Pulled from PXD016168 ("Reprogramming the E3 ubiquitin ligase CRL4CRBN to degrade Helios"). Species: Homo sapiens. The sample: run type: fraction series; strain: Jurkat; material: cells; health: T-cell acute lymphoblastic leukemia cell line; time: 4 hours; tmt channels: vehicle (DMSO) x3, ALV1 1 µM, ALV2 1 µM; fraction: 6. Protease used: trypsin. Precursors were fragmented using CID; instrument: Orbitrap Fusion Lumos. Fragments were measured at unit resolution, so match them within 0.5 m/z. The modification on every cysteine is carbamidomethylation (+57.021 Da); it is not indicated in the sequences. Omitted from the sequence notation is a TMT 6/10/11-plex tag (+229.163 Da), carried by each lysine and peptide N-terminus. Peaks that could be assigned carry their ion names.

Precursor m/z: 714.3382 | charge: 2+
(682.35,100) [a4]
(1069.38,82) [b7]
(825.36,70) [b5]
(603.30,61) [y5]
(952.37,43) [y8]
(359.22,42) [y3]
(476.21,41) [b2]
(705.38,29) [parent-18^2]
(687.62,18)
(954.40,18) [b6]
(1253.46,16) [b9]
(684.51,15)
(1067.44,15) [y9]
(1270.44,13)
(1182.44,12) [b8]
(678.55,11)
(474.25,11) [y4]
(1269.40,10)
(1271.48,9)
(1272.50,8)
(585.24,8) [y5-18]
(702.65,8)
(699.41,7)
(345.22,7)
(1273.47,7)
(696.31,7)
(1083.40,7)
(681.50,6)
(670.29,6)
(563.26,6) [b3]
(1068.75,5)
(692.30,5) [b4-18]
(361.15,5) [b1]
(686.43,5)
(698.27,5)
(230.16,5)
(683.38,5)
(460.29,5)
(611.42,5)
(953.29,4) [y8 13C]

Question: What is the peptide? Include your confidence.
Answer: MDSFDEDLAR
Estimated confidence: 99%
Could also be: none close